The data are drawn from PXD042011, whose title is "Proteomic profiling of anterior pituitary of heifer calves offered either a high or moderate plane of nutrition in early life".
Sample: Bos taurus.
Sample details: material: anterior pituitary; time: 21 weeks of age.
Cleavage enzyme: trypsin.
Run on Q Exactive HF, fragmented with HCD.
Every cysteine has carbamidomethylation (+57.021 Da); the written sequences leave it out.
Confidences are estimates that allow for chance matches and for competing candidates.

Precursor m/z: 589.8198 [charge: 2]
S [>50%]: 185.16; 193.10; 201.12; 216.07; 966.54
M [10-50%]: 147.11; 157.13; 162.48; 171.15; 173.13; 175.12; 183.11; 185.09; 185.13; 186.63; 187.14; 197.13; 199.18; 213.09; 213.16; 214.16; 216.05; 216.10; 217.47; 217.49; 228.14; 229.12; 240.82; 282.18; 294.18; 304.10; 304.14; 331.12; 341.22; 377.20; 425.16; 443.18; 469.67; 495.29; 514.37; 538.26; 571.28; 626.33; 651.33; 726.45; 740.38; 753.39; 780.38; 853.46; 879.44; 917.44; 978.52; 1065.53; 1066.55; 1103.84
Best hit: ISVVELEDFK 99%
Modifications: none
Monoisotopic mass: 1177.6231 Da
Matched intensity: 23%
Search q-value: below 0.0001
Protein match: Asporin (ASPN, Q3ZBN5)
Protein positions: 243-252
Stretches of unproven order: E7-D8
Matched peaks: 147.11: y(1); 294.18: y(2); 538.26: y(4); 651.33: y(5); 780.38: y(6); 879.44: y(7); 978.52: y(8); 1065.53: y(9); 201.12: b(2); 183.11: b(2)-H2O; 282.18: b(3)-H2O; 173.13: a(2)
Probably mixed in: LVLLNMPGPPK, charge 2, m/z 589.85; its peaks: 213.16: b(2); 341.22: y(3); 495.29: y(5); 626.33: y(6); 740.38: y(7); 853.46: y(8); 966.54: y(9)